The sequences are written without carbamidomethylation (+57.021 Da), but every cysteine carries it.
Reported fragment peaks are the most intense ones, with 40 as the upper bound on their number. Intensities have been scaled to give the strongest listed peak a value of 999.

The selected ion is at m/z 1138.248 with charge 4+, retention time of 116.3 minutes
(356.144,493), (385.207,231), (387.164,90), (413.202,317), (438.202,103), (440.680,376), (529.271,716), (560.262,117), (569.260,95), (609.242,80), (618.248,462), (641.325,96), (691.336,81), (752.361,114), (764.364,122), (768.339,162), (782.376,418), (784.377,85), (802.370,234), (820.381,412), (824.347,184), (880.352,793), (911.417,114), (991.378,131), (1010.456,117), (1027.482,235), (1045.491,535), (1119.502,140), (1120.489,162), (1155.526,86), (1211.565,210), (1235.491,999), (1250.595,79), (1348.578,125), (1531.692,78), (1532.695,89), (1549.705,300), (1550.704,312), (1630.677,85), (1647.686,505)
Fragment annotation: y_4+ (529.27) | y_7+ +PSS(+79.97) (880.35) | y_7++ (440.68) | y_10+ +PEE (1235.49) | y_10++ (618.25) | y_11+ +L (1348.58) | y_14+ +PSD (1647.69) | y_14++ (824.35) | b_6+ (691.34) | b_7+ +E (820.38) | b_9+ +PQ (1045.49) | y_7-H3PO4+ (782.38) | y_8-H3PO4+ (911.42) | y_8-H2O+ (991.38) | y_10-H3PO4++ (569.26) | y_10-H2O++ (609.24) | y_11-H3PO4+ (1250.60) | y_14-H3PO4+ (1549.71) | b_3-H2O+ (387.16) | b_7-H2O+ (802.37) | b_9-H2O+ (1027.48) | b_11-H3PO4+ (1211.57) | PEE internal (356.14) | PSDL internal (413.20) | y_14-H3PO4+ M+1 (1550.70)
Best candidate: EFQTGKEPQPS(+79.97)PPAQETGYSTLAQSYPSDLPEEPSS(+79.97)PQER (low, 60%); EFQTGKEPQPS(+79.97)PPAQETGYSTLAQSYPSDLPEEPS(+79.97)SPQER (very low, 10%); something else (very low, 30%)
The site of the modification is ambiguous.
Measured neutral mass: 4548.963 Da

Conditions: The study covers Macaca mulatta and Rattus norvegicus. The proteins had been digested by trypsin. MS instrument: Q Exactive.